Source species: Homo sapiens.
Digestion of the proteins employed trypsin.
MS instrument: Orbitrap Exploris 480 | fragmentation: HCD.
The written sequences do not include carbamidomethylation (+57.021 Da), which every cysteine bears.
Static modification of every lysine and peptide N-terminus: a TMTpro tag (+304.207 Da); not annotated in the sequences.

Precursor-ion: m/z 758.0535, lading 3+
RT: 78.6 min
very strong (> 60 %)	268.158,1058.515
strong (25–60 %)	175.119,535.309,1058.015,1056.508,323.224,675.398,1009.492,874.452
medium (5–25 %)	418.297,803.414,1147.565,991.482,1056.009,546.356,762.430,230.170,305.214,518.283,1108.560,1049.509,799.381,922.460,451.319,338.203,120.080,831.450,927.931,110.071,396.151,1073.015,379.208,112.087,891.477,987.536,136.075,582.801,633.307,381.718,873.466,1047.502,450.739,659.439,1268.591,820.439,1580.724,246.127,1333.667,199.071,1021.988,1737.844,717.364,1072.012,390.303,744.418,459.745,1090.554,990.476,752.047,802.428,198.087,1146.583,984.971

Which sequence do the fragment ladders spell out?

Given a precursor m/z of 758.0535 and a charge of 3+, the neutral mass equals 2271.139 Da.

y series, C-terminal residue first, counted from water plus a proton (19.018):
y1 175.119: +156.101 = R
y ion 535.309: +360.190 = a gap, not read here
y ion 820.439: +285.130 = a mass that would fit E + R, or V + W
y ion 891.477: +71.038 = A
Intact peptide (MH+) less the final y ion: 1380.67 = a gap, not read here

Reading from the N-terminal end, the b series starts at a proton (1.007):
b1 418.297: +417.290 = L/I with the terminal +304.21
b2 546.356: +128.059 = Q
b3 675.398: +129.042 = E
b4 762.430: +87.032 = S
b5 922.460: +160.030 = C(+57.02)
b6 1009.492: +87.032 = S
b7 1108.560: +99.068 = V
b8 1268.591: +160.031 = C(+57.02)
b ion 1737.844: +469.253 = a gap, not read here

Across the two ladders, b 1268.591 to the complement of y 891.477: 113.09 = L/I

Putting the steps together: LQESCSVCLA(285.130 Da)(360.190 Da)R. This is not a full sequence. L stands for leucine or isoleucine, which have the same mass.

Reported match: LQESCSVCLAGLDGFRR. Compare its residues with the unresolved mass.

Gap 285.130 -> GLD (285.132)
Gap 360.190 -> GFR (360.191)
The peptide's calculated mass is 2271.142 Da.

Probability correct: 99%
Explained peaks: 112.087 imm. R-NH3, 120.080 imm. F, 175.119 y1+, 268.158 y4++, 305.214 intact tag, 390.303 a1+, 418.297 b1+, 518.283 y4-NH3+, 535.309 y4+, 546.356 b2+, 582.801 y10++, 633.307 y5-NH3+, 675.398 b3+, 744.418 b4-H2O+, 752.047 precursor-H2O+++, 762.430 b4+, 799.381 y14++, 802.428 y7-H2O+, 803.414 y7-NH3+, 820.439 y7+, 873.466 y8-H2O+, 874.452 y8-NH3+, 891.477 y8+, 922.460 b5+, 927.931 y16++, 987.536 y9-NH3+, 991.482 b6-H2O+, 1009.492 b6+, 1090.554 b7-H2O+, 1108.560 b7+, 1146.583 y10-H2O+, 1147.565 y10-NH3+, 1268.591 b8+, 1333.667 y12-NH3+, 1580.724 y14-NH3+, 1737.844 b13+